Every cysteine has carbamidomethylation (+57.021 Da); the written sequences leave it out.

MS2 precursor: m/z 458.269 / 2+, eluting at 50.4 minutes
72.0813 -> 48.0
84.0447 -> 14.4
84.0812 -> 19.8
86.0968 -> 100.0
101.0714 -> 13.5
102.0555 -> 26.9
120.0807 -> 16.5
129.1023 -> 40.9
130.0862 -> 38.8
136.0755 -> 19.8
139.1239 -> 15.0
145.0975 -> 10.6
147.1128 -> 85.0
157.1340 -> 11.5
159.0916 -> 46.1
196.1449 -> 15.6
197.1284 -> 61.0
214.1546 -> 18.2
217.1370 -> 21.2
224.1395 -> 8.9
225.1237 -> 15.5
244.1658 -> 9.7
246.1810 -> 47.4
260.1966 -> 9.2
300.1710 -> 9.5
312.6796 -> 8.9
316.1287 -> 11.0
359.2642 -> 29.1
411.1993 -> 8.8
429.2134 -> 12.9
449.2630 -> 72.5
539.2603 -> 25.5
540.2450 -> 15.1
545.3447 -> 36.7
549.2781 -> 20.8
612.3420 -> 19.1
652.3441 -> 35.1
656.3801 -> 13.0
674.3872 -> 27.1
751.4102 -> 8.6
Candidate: QLEWLVK
Posterior probability: 99%
Mods: none | Molecular formula: C44H70N10O11 | Monoisotopic mass: 914.5226 Da | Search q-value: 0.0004 | Protein's organism: Sordaria macrospora | Measured neutral mass: 914.523 Da
Peak identities:
mz,ion
72.0813,immonium V
84.0447,immonium E-18
84.0812,immonium K-17
86.0968,immonium L/I
101.0714,a_1
102.0555,immonium E
129.1023,y_1-18
130.0862,y_1-17
147.1128,y_1
159.0916,immonium W
214.1546,a_2
224.1395,b_2-18
225.1237,b_2-17
246.1810,y_2
300.1710,internal WL
316.1287,internal EW
359.2642,y_3
411.1993,internal LEW-18
429.2134,internal LEW
449.2630,prec-18^2
539.2603,b_4-18
540.2450,b_4-17
545.3447,y_4
652.3441,b_5-18
656.3801,y_5-18
674.3872,y_5
751.4102,b_6-18

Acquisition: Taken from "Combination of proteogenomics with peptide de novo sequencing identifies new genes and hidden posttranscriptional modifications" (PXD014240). The sample is from Sordaria macrospora. The sample: strain: R19027 (wild type); genotype: wild type; genome: PRJNA391581; material: mycelium; time: 7 days; medium: BMM liquid medium; method: trypsin digestion, pH 8. The proteins were cleaved with trypsin.